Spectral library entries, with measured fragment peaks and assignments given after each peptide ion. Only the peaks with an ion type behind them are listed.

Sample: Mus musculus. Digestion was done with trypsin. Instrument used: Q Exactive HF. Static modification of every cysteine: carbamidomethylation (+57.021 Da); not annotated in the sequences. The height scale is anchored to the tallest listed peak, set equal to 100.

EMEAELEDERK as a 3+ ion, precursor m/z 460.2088
102.055 100 = a1
104.053 33 = M immonium
173.092 41 = EA-CO internal
183.076 36 = EA-H2O internal
201.087 62 = EA internal
215.138 18 = EL-CO internal
233.095 42 = a2
243.079 38 = b2-H2O
243.133 18 = EL internal
261.090 17 = b2
303.213 20 = y2
312.118 26 = EAE-H2O internal
329.660 16 = y5-H2O++
330.130 20 = EAE internal
338.666 16 = y5++
372.121 22 = b3-H2O
395.208 70 = y6++
432.256 51 = y3
450.724 87 = y7-H2O++
495.248 59 = y8++
547.282 63 = y4
550.763 95 = y9-H2O++
559.768 43 = y9++
658.315 17 = y5-H2O
676.324 86 = y5
789.409 74 = y6
918.452 19 = y7
Reliability: high

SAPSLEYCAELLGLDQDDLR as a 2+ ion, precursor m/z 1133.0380
101.071 26 = Q immonium
136.076 38 = Y immonium
175.119 22 = y1
228.134 17 = a3
280.166 26 = PSL-H2O internal
288.203 52 = y2
298.176 16 = PSL internal
403.230 19 = y3
427.220 47 = PSLE internal
567.276 15 = b6-H2O
590.279 17 = PSLEY internal
646.318 33 = y5
761.343 31 = y6
931.448 100 = y8
1044.540 39 = y9
1286.640 24 = y11
1517.723 27 = y13
Reliability: high

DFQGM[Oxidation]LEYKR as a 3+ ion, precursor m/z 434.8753
101.071 11 = Q immonium
120.081 51 = F immonium
175.119 43 = y1
235.107 100 = a2
263.102 10 = b2
354.705 8 = y5++
424.734 26 = y7-CH4SO++
456.734 29 = y7++
466.278 22 = y3
511.757 22 = y8-H2O++
512.250 39 = y8-NH3++
595.319 22 = y4
708.402 23 = y5
Reliability: high